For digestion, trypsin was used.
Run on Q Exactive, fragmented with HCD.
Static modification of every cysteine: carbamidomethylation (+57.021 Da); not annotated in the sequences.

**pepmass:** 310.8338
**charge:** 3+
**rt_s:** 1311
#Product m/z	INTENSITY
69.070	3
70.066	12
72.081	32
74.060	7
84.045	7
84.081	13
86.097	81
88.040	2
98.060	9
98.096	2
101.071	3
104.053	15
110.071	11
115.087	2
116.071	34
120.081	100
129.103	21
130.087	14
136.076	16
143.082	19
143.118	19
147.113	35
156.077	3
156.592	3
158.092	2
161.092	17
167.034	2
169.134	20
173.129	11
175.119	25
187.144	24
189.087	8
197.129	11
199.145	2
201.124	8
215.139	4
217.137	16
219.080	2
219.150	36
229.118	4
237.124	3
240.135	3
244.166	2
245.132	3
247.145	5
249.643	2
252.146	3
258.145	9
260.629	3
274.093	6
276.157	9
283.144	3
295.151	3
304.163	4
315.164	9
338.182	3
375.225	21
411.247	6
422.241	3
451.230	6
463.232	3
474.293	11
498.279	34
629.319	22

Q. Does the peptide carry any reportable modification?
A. Nope.

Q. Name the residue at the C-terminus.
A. R, arginine.

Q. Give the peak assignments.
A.
175.12 → y1
156.59 → y2++
411.25 → y3
498.28 → y4
249.64 → y4++
629.32 → y5
315.16 → y5++
189.09 → b2
158.09 → y1-NH3
295.15 → y2-NH3
161.09 → a2
72.08 → imm V
74.06 → imm T
86.10 → imm L/I
104.05 → imm M
110.07 → imm H

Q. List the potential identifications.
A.
#1 STIMSVHR	99%

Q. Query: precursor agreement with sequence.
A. Error +4.6 ppm vs. calculated m/z 310.8324.

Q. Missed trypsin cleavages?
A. Missed cleavages: none.